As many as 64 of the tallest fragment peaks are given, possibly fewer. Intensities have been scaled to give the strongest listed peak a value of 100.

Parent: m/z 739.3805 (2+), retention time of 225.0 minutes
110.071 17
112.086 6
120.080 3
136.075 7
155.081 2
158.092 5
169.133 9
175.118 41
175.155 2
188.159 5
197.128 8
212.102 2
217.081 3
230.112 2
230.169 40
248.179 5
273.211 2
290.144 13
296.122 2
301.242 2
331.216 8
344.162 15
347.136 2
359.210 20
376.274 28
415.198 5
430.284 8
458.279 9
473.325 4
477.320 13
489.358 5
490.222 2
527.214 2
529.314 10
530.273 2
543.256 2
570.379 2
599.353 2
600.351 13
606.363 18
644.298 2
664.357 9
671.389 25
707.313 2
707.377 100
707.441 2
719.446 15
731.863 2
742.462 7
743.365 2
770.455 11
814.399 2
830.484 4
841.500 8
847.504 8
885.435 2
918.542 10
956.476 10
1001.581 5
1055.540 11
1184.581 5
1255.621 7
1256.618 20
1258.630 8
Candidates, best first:
1) (+229.16)-EVAAAVAM(+15.99)AEDR	secure, 99%
PTMs: a TMT 6/10/11-plex tag on the N-terminus and oxidation on M8 | Chemical formula: C58[13C]4H105N16[15N]O22S | Monoisotopic mass: 1476.7445 Da | Precursor mass error: +1.3 ppm | Organism: Chlamydomonas reinhardtii | Residues whose order the peaks leave open: A9-E10
Peak labels: {"Imm-R-NH3": 112.086, "y1-NH3": 158.092, "y1": 175.118, "cleaved tag": 230.169, "y2": 290.144, "a1": 331.216, "b1": 359.210, "a2": 430.284, "b2": 458.279, "y4": 490.222, "b3": 529.314, "b4": 600.351, "y6-CH4SO": 644.298, "b5": 671.389, "parent-CH4SO^2": 707.377, "a6": 742.462, "y7-CH4SO": 743.365, "b6": 770.455, "y8-CH4SO": 814.399, "b7": 841.500, "y9-CH4SO": 885.435, "y10-CH4SO": 956.476, "y11-CH4SO": 1055.540}

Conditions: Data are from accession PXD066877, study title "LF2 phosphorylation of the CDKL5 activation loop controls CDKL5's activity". Origin (species): Chlamydomonas reinhardtii. Experimental condition: method: TMT 6-plex, Q Exactive Plus. Protease used: trypsin. Method used for fragmentation: HCD.